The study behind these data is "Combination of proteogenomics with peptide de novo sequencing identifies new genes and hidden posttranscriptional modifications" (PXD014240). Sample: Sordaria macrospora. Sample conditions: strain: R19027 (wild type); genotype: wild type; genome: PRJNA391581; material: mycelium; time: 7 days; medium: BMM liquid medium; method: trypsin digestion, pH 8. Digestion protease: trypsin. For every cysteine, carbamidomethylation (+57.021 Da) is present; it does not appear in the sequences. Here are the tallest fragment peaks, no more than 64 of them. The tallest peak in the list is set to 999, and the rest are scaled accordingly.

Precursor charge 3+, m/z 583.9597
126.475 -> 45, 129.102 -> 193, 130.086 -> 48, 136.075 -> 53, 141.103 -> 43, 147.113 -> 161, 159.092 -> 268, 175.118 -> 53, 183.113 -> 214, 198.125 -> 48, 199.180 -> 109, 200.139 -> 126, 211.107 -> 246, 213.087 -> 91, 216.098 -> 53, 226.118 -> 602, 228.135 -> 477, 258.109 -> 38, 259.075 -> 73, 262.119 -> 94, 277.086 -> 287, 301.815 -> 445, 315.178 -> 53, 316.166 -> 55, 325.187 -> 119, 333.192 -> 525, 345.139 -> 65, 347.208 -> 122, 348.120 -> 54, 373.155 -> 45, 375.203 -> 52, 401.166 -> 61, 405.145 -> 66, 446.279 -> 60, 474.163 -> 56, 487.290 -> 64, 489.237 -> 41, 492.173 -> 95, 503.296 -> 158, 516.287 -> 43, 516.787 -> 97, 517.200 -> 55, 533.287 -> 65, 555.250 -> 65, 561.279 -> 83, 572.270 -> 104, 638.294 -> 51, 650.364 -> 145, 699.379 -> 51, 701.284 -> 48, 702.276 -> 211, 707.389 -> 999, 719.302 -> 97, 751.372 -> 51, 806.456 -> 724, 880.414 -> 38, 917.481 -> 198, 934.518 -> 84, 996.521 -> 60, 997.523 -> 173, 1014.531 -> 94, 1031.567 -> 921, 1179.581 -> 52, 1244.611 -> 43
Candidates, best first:
1. LNSGAEM[Oxidation]PQVGFGLWK [0.99]
Molecular formula: C79H120N20O23S
Intensity explained: 76%
Protein's organism: Sordaria macrospora
Neutral mass: 1748.857 Da
Order taken from the database: L1-N2, S3-E6
Peak assignments:
147.113 y1
333.192 y2
446.279 y3
503.296 y4
650.364 y5
707.389 y6
806.456 y7
934.518 y8
1031.567 y9
516.287 y9++
228.135 b2
572.270 b6
719.302 b7
129.102 y1-H2O
130.086 y1-NH3
316.166 y2-NH3
917.481 y8-NH3
1014.531 y9-NH3
211.107 b2-NH3
701.284 b7-H2O
702.276 b7-NH3
880.414 b9-CH4SO
200.139 a2
198.125 internal-PQ-CO
216.098 internal-SGA
226.118 internal-PQ
258.109 internal-GAE
259.075 internal-EM[Oxidation]-H2O
262.119 internal-GFG
277.086 internal-EM[Oxidation]
325.187 internal-PQV
345.139 internal-SGAE
348.120 internal-AEM[Oxidation]
373.155 internal-M[Oxidation]PQ
375.203 internal-GFGL
405.145 internal-GAEM[Oxidation]
159.092 imm. W